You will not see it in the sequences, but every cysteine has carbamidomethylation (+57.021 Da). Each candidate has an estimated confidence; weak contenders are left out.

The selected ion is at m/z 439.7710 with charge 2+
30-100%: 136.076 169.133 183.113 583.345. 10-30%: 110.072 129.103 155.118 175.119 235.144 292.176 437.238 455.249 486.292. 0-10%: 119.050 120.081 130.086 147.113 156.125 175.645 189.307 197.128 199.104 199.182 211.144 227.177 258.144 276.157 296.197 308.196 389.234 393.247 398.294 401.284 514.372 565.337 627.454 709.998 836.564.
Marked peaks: 147.11 [y1], 276.16 [y2], 486.29 [y4], 583.35 [y5], 292.18 [y5^2], 183.11 [b2], 296.20 [b3], 393.25 [b4], 129.10 [y1-H2O], 130.09 [y1-NH3], 258.14 [y2-H2O], 565.34 [y5-H2O], 155.12 [a2], 211.14 [internal LP], 308.20 [internal LPP], 437.24 [internal PPLE]
Top candidate: (+26)-VGLPPLEK (85%)
Modified residues: an acetaldehyde adduct on the N-terminus; Error: +0.2 ppm; Explained intensity: 61%; Bonds covered: 5 of 7; Protein: Trifunctional enzyme subunit beta, mitochondrial (HADHB, P55084); Position in protein: 409-416; Organism: Homo sapiens

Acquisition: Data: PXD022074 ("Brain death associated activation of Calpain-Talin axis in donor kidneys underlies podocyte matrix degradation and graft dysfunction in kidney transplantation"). Material from Homo sapiens was analysed. The sample: run type: fraction series; material: kidney cortex biopsy, pooled; fraction: gel slice 14. The proteins had been digested by trypsin. Run on Q Exactive HF.